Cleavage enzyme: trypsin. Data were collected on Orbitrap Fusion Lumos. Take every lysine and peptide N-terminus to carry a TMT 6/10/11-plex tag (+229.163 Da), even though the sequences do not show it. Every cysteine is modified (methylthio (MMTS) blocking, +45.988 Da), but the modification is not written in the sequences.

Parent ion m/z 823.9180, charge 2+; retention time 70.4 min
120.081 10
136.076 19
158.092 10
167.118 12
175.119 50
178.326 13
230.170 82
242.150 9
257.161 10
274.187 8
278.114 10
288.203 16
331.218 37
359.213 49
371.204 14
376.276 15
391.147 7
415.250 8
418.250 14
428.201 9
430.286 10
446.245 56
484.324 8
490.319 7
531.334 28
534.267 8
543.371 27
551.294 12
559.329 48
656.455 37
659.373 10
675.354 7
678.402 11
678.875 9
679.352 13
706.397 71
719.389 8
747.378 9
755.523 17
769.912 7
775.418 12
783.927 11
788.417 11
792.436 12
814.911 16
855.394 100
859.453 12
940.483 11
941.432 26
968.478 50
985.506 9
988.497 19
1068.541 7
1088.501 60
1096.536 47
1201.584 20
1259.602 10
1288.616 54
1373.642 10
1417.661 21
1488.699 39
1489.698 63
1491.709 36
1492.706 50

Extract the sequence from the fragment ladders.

The precursor m/z of 823.9180 at charge 2+ translates to a neutral mass of 1645.821 Da.

y ladder, starting at 19.018 for water plus a proton, read from the C-terminus:
y1 175.119: +156.101 = R
y2 274.187: +99.068 = V
y4 551.294: +277.107 = a gap consistent with N + Y
y5 679.352: +128.058 = Q
y6 792.436: +113.084 = L/I
y7 941.432: +148.996 = C(+45.99)
y8 1088.501: +147.069 = F
y9 1201.584: +113.083 = L/I
y10 1288.616: +87.032 = S
Last y ion to whole peptide (MH+): 358.21 = E with the terminal +229.16

For the b series, read from the N-terminus and start from a proton (1.007):
b1 359.213: +358.206 = E with the terminal +229.16
b2 446.245: +87.032 = S
b3 559.329: +113.084 = L/I
b4 706.397: +147.068 = F
b5 855.394: +148.997 = C(+45.99)
b6 968.478: +113.084 = L/I
b7 1096.536: +128.058 = Q
b8 1259.602: +163.066 = Y
b9 1373.642: +114.040 = N
The gap from the last b ion to the whole peptide (MH+, less water) is 255.18, which corresponds to a gap consistent with R + V

The matching sequence is ESIFCIQYNVR, which has a calculated mass of 1645.816 Da. Caveat: nothing in these steps tells L from I.

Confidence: firm
What each peak is: 855.394 is b5; 230.170 is tag ion; 706.397 is b4; 1088.501 is y8; 446.245 is b2; 1288.616 is y10; 968.478 is b6; 175.119 is y1; 359.213 is b1; 559.329 is b3; 1096.536 is b7; 331.218 is a1; 531.334 is a3; 941.432 is y7; 1201.584 is y9; 136.076 is imm(Y); 814.911 is prec-H2O++; 371.204 is y3-NH3; 418.250 is a2; 679.352 is y5; 792.436 is y6; 551.294 is y4; 940.483 is a6; 678.402 is a4; 1373.642 is b9; 257.161 is y2-NH3; 1259.602 is b8; 120.081 is imm(F); 158.092 is y1-NH3; 278.114 is YN internal; 242.150 is IQ internal; 274.187 is y2; 534.267 is y4-NH3; 391.147 is CIQ internal; 1068.541 is a7